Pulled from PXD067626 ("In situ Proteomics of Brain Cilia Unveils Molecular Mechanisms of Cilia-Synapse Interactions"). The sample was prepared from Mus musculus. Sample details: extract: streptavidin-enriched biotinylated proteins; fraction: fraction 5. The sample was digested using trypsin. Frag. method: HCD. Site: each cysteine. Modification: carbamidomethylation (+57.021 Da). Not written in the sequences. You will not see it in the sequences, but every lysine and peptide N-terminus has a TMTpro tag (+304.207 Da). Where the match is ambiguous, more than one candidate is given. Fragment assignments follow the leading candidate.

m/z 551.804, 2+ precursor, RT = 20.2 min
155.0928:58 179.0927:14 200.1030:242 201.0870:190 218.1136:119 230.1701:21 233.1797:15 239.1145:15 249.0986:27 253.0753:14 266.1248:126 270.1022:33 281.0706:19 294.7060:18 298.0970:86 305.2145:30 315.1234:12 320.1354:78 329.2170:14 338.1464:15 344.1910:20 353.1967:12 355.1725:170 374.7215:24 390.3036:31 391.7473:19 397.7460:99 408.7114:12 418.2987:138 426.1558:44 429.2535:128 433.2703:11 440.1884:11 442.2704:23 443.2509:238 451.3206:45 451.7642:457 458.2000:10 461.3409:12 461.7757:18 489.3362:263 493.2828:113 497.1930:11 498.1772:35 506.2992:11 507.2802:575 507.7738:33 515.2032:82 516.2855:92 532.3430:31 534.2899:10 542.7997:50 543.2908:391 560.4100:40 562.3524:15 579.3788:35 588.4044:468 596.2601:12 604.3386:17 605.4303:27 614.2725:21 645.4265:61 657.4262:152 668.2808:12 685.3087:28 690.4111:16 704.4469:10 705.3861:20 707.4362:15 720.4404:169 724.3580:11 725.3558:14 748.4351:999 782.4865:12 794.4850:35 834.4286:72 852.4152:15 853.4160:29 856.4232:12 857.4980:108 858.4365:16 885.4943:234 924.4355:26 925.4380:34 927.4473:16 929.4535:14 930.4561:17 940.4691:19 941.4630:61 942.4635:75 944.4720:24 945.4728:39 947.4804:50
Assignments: 200.1030 (y2-H2O); 201.0870 (y2-NH3); 218.1136 (y2); 266.1248 (int(HQ)); 270.1022 (int(CH-CO)); 298.0970 (int(CH)); 305.2145 (tag ion); 338.1464 (y3-NH3); 355.1725 (y3); 390.3036 (a1); 418.2987 (b1); 426.1558 (int(CHQ)); 443.2509 (b5++); 461.3409 (a2); 489.3362 (b2); 497.1930 (y4-H2O); 498.1772 (y4-NH3); 507.2802 (b6++); 515.2032 (y4); 542.7997 (prec-H2O++); 543.2908 (prec-NH3++); 560.4100 (a3); 588.4044 (b3); 614.2725 (y5); 668.2808 (y6-NH3); 685.3087 (y6); 720.4404 (a4); 748.4351 (b4); 857.4980 (a5); 885.4943 (b5)
Proposed peptide: LAVCHQA
Conf.: confident, 99%
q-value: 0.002
Species: Mus musculus
Neutral mass: 1101.593 Da
Specificity: one end was not made by the enzyme